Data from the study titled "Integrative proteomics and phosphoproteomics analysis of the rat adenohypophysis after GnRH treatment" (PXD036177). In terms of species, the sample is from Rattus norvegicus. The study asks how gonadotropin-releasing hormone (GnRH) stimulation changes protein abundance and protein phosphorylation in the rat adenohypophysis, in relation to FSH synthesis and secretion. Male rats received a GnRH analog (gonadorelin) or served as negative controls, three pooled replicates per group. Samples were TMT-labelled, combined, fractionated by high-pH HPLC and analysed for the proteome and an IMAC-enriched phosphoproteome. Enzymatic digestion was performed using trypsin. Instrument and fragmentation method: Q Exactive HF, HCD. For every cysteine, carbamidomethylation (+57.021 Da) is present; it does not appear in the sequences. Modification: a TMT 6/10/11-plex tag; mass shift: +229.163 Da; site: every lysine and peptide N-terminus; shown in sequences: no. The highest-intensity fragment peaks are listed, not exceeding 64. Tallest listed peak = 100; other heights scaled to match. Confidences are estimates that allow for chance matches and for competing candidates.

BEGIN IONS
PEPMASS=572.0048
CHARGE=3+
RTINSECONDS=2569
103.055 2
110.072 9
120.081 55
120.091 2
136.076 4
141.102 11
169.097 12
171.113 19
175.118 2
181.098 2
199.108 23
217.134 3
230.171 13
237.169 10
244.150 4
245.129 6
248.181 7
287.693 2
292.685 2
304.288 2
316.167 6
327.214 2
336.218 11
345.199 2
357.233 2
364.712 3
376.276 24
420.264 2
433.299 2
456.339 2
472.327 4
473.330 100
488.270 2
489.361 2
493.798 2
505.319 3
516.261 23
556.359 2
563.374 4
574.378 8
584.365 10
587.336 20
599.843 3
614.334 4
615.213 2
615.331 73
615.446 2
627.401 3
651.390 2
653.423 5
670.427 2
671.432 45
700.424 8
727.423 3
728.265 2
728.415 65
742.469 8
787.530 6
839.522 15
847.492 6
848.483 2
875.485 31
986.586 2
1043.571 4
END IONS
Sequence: DGNVIFPAPTPK (confidence 0.99)
Mods: only the fixed ones | Share of listed intensity explained: 86% | Backbone bonds with an ion: 10 of 11 | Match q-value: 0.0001 | Taxon: Rattus norvegicus | Observed mass: 1712.993 Da
Peak identities:
* 120.08 = imm F
* 141.10 = int(PA-CO)
* 169.10 = int(PA)
* 171.11 = int(PT-CO)
* 181.10 = int(PT-H2O)
* 199.11 = int(PT)
* 217.13 = int(FP-CO)
* 230.17 = whole tag
* 237.17 = y2++
* 245.13 = int(FP)
* 287.69 = y3++
* 316.17 = int(FPA)
* 327.21 = y4-H2O++
* 336.22 = y4++
* 345.20 = b1
* 376.28 = y1
* 420.26 = y6++
* 473.33 = y2
* 488.27 = a3
* 493.80 = y7++
* 516.26 = b3
* 574.38 = y3
* 587.34 = a4
* 615.33 = b4
* 653.42 = y4-H2O
* 671.43 = y4
* 700.42 = a5
* 728.42 = b5
* 742.47 = y5
* 839.52 = y6
* 847.49 = a6
* 875.49 = b6
* 986.59 = y7
* 1043.57 = b8